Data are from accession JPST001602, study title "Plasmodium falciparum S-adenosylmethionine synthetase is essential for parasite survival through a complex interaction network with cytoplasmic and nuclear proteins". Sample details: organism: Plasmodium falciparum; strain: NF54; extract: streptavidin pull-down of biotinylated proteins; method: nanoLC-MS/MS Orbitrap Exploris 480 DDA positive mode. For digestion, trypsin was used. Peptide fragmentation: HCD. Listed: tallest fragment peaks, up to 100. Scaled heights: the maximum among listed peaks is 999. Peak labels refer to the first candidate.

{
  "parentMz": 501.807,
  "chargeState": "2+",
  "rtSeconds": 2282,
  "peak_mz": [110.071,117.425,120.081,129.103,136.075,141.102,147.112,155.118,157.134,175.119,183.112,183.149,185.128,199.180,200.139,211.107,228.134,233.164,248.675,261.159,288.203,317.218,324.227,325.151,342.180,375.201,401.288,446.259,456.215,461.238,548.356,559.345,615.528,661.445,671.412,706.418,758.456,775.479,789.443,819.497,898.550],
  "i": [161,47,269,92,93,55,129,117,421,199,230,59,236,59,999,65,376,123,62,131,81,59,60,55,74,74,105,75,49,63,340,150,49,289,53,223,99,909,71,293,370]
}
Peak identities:
  120.08 imm(F)
  175.12 y1
  200.14 a2
  211.11 b2-17
  228.13 b2
  233.16 LF-28 internal
  261.16 LF internal
  288.20 y2
  325.15 b3-17
  342.18 b3
  375.20 NLF internal
  401.29 y3
  548.36 y4
  661.45 y5
  758.46 y6-17
  775.48 y6
Best hit: NLNLFIIR
Confidence in the match: 90%
Modified residues: none
Chemical formula: C47H79N13O11
Calculated monoisotopic mass: 1001.6022 Da
Explained intensity: 56%
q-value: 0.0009
Order not fixed by the main ion series: N1-L2